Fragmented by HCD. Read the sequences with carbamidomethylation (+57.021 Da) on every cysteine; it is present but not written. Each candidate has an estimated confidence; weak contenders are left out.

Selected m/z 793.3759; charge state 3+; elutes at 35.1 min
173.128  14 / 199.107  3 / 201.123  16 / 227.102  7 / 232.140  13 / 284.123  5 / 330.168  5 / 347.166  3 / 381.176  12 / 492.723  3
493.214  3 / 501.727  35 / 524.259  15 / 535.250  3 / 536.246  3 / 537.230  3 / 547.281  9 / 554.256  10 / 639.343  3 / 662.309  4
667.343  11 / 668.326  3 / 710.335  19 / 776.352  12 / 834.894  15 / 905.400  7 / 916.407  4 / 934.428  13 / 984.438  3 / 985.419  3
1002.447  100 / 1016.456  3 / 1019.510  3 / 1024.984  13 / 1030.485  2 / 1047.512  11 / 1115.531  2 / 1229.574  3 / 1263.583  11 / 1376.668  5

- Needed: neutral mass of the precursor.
  Subtract 1.00728 from the m/z and multiply the result by 3: 2377.106 Da.

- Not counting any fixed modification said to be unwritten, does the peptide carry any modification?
  No.

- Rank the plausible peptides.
  SLEPPGEPGPSTNIPENDTVDGR
P(correct): 0.99

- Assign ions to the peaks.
  1002.447 → y9
501.727 → y9^2
710.335 → b7
201.123 → b2
834.894 → y16^2
173.128 → a2
1024.984 → y20^2
232.140 → y2
381.176 → internal-EPPG
776.352 → y7
1263.583 → b13
554.256 → internal-PGPSTN
547.281 → y5
905.400 → y8
227.102 → internal-EP
1376.668 → b14
330.168 → b3
284.123 → internal-PGE
662.309 → y6
984.438 → y9-H2O
199.107 → internal-EP-CO
985.419 → y9-NH3
535.250 → internal-PPGEPG
347.166 → y3
492.723 → y9-H2O^2
1016.456 → y20-NH3^2
493.214 → y9-NH3^2
1229.574 → y11
1030.485 → b11-H2O
1115.531 → y10

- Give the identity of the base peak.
  The signal at m/z 1002.447 corresponds to y9, namely the last 9 residues (PENDTVDGR), charge 1+.